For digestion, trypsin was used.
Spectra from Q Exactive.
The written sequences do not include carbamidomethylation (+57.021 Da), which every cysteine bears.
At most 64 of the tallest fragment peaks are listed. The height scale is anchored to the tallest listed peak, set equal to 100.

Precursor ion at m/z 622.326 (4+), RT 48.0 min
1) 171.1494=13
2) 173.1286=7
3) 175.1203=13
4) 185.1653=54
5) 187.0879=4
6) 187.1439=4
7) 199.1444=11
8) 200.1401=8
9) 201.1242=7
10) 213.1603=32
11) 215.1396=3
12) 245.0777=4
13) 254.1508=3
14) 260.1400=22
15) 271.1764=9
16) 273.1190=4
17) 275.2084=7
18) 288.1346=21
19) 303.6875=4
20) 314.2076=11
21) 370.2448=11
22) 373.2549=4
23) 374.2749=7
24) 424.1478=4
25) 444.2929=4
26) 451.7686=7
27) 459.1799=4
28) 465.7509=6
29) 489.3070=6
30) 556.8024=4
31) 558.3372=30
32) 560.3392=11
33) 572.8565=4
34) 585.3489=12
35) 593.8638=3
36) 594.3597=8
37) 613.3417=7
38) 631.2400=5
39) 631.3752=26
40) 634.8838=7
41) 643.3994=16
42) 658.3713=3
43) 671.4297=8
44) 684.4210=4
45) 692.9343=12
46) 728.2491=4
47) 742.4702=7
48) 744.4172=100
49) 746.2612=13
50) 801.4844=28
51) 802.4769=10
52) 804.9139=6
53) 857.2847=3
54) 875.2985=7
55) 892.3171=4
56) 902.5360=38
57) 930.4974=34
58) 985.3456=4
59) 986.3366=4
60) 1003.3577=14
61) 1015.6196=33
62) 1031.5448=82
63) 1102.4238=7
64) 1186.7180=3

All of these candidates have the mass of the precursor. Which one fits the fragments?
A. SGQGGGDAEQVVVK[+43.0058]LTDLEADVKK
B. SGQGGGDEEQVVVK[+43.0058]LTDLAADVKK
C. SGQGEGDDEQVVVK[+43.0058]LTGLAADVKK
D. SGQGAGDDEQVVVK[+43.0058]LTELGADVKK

C, peptide SGQGEGDDEQVVVK[+43.0058]LTGLAADVKK. Matched b and y ions per candidate: 6 for A, 6 for B, 21 for C and 5 for D.

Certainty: 90%
Fragment assignments:
- b3, 273.1190
- y2, 275.2084
- internal-VVK[+43.0058], 370.2448
- y3, 374.2749
- y9^2, 451.7686
- b5, 459.1799
- y4, 489.3070
- y5, 560.3392
- y11-17^2, 585.3489
- y11^2, 593.8638
- b7, 631.2400
- y6, 631.3752
- y12-17^2, 634.8838
- y12^2, 643.3994
- y13-17^2, 684.4210
- y13^2, 692.9343
- b8-18, 728.2491
- y14^2, 742.4702
- b8, 746.2612
- y8, 801.4844
- b9-18, 857.2847
- b9, 875.2985
- y9, 902.5360
- b10-18, 985.3456
- b10-17, 986.3366
- b10, 1003.3577
- y10, 1015.6196
- b11, 1102.4238
- y11, 1186.7180